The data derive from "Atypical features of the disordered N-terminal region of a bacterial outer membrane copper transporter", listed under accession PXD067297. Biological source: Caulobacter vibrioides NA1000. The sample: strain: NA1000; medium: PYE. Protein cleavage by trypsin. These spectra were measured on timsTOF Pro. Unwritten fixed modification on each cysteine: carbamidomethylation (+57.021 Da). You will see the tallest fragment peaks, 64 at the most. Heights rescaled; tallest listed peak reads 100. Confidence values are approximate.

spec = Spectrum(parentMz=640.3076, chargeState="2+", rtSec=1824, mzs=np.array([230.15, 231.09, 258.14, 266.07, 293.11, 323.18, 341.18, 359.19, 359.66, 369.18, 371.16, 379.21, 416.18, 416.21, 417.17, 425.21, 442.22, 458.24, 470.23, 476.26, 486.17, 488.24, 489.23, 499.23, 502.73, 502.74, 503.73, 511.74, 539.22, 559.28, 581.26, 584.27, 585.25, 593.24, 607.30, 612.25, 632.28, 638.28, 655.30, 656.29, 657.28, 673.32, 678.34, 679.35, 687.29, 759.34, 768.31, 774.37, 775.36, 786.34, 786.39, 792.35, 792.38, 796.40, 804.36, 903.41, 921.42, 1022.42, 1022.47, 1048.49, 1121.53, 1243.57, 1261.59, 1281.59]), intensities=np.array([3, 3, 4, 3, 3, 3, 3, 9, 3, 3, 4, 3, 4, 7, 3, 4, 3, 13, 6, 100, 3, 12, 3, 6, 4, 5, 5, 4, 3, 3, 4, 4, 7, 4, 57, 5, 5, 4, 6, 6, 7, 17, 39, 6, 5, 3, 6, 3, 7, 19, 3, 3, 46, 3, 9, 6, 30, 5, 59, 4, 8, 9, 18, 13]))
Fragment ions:
y3 +FGR 379.21
y4 +P 476.26
y5 +M 607.30
y6 +A 678.34
y7 +N 792.38
y8 +E 921.42
y9 +T 1022.47
y9²⁺ 511.74
y10 +V 1121.53
b4 359.19
b5 +E 488.24
b7 +NA 673.32
b8 +M 804.36
b10 +PF 1048.49
y7-NH3 775.36
y8-H2O 903.41
y9-H2O²⁺ 502.73
y11-NH3²⁺ 581.26
b4-H2O 341.18
b5-H2O 470.23
b6-H2O 584.27
b6-NH3 585.25
b7-H2O 655.30
b7-NH3 656.29
b8-H2O 786.34
a3 230.15
TENA internal 416.18
Suggested sequence: TGVTENAMPFGR (99%)
Monoisotopic mass: 1278.6027 Da; Share of listed intensity explained: 72%; Taxon: Caulobacter vibrioides; Neutral mass: 1278.601 Da